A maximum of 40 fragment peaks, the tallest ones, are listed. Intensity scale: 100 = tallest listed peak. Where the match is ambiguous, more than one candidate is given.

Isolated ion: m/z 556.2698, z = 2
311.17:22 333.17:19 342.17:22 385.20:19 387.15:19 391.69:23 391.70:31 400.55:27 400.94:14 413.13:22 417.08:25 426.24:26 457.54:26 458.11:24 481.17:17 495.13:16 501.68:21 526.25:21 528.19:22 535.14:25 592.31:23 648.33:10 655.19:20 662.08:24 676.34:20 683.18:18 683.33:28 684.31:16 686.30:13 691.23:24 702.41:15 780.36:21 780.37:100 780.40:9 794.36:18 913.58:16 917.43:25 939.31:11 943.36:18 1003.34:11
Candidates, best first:
- PPHPPC[Carbamidomethyl]PPGR [65%]
- anything else [35%]
Annotated peaks:
| m/z | ion |
|---|---|
| 342.17 | y6^2+ |
| 426.24 | y4 |
| 683.33 | y6 |
| 686.30 | b6 |
| 780.37 | y7 |
| 917.43 | y8 |

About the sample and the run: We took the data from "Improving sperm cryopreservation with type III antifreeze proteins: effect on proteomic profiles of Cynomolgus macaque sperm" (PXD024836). The sample: organism: Macaca fascicularis; material: sperm. Cleavage enzyme: trypsin. The data come from timsTOF Pro.